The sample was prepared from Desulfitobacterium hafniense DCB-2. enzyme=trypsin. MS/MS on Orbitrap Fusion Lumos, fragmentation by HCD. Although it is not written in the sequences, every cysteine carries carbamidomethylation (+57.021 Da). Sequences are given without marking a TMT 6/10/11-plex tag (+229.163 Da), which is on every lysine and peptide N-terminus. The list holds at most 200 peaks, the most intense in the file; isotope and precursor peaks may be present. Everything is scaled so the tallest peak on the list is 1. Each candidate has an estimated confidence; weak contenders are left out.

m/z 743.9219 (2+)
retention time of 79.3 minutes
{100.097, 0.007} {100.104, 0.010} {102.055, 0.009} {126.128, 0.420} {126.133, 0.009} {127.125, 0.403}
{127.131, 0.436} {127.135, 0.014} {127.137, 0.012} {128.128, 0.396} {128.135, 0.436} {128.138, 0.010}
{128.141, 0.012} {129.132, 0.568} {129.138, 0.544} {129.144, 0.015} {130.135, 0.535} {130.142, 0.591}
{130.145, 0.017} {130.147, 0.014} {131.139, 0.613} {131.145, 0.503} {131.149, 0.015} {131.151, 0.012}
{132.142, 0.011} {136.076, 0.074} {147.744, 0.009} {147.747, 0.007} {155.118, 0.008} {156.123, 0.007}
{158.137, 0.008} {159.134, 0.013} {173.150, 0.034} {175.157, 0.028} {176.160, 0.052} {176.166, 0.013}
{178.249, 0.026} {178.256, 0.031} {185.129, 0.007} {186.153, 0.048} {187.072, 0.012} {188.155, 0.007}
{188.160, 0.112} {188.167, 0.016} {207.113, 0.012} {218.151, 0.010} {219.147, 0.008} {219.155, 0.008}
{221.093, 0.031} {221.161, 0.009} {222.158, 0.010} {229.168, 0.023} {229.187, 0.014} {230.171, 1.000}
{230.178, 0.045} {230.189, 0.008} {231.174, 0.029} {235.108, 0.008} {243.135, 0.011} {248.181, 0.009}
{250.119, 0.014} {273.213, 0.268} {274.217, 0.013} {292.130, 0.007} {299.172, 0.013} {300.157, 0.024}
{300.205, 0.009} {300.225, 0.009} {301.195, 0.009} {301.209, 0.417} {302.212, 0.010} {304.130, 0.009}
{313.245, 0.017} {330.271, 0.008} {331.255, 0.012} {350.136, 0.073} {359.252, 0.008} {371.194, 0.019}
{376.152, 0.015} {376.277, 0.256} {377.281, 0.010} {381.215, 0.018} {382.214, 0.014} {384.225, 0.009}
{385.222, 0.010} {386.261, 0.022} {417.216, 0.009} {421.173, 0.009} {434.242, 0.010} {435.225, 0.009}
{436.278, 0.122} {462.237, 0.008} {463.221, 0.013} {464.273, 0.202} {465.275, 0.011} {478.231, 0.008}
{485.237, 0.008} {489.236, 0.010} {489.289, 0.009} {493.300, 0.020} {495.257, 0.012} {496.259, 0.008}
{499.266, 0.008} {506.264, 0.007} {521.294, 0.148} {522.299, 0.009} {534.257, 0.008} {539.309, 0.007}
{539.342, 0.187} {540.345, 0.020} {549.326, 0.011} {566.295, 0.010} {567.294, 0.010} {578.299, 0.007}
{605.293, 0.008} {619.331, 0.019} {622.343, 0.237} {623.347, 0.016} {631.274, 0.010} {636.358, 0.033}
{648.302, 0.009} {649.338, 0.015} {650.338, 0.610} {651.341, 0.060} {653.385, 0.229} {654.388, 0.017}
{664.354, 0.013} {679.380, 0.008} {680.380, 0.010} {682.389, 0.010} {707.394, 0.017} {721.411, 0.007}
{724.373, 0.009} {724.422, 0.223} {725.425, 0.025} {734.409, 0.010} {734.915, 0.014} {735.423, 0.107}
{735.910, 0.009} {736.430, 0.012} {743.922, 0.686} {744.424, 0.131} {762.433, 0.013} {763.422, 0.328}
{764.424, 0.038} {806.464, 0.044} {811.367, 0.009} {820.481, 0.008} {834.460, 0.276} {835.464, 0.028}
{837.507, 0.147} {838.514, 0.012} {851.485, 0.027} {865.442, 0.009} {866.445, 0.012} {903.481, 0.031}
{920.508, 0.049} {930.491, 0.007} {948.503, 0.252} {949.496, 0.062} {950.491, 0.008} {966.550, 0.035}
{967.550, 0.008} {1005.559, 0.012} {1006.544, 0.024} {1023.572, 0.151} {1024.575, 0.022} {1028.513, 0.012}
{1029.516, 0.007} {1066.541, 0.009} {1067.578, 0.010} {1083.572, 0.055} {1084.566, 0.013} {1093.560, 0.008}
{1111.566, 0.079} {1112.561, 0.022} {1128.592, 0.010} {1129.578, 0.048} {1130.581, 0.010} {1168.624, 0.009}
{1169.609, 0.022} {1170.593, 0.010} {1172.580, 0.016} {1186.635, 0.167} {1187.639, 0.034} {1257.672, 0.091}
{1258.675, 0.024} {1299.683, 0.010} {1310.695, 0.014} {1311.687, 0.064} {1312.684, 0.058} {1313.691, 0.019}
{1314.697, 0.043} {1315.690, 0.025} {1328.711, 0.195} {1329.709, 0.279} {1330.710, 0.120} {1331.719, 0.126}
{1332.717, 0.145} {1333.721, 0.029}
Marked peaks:
376.277: y(1) +K
539.342: y(2) +Y
653.385: y(3) +N
724.422: y(4) +A
837.507: y(5) +L
966.550: y(6) +E
1023.572: y(7) +G
1186.635: y(8) +Y
301.209: b(1) +A
464.273: b(2) +Y
521.294: b(3) +G
650.338: b(4) +E
763.422: b(5) +L
834.460: b(6) +A
948.503: b(7) +N
1111.566: b(8) +Y
359.252: y(1)-NH3
636.358: y(3)-NH3
707.394: y(4)-NH3
820.481: y(5)-NH3
1005.559: y(7)-H2O
1006.544: y(7)-NH3
1168.624: y(8)-H2O
1169.609: y(8)-NH3
930.491: b(7)-H2O
1093.560: b(8)-H2O
273.213: a(1)
436.278: a(2)
493.300: a(3)
622.343: a(4)
735.423: a(5)
806.464: a(6)
920.508: a(7)
1083.572: a(8)
734.915: p-H2O 2+
743.922: p 2+
185.129: internal LA
187.072: internal GE
221.093: internal YG
243.135: internal EL
299.172: internal LAN
300.157: internal GEL
350.136: internal YGE
371.194: internal GELA
462.237: internal LANY
463.221: internal YGEL
102.055: Imm-E
136.076: Imm-Y
230.171: tag ion
126.128: tag reporter
126.133: tag reporter
127.125: tag reporter
127.131: tag reporter
127.135: tag reporter
127.137: tag reporter
128.128: tag reporter
128.135: tag reporter
128.138: tag reporter
128.141: tag reporter
129.132: tag reporter
129.138: tag reporter
129.144: tag reporter
130.135: tag reporter
130.142: tag reporter
130.145: tag reporter
130.147: tag reporter
131.139: tag reporter
131.145: tag reporter
131.149: tag reporter
131.151: tag reporter
231.174: tag ion 13C
274.217: a(1) 13C
302.212: b(1) 13C
377.281: y(1) 13C
465.275: b(2) 13C
522.299: b(3) 13C
540.345: y(2) 13C
623.347: a(4) 13C
651.341: b(4) 13C
654.388: y(3) 13C
725.425: y(4) 13C
736.430: a(5) 13C
744.424: p 2+ 13C
764.424: b(5) 13C
835.464: b(6) 13C
838.514: y(5) 13C
967.550: y(6) 13C
1024.575: y(7) 13C
1084.566: a(8) 13C
1112.561: b(8) 13C
1187.639: y(8) 13C
First choice: AYGELANYK
Posterior probability: 0.99
Modified residues: only the fixed ones
Molecular formula: C63[13C]8H109N13[15N]2O19
Share of listed intensity explained: 83%
Bonds covered: 8 of 8
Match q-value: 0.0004
Protein: CoA-substrate-specific enzyme activase (Dhaf_2933, B8FYN3)
Stretches of unproven order: none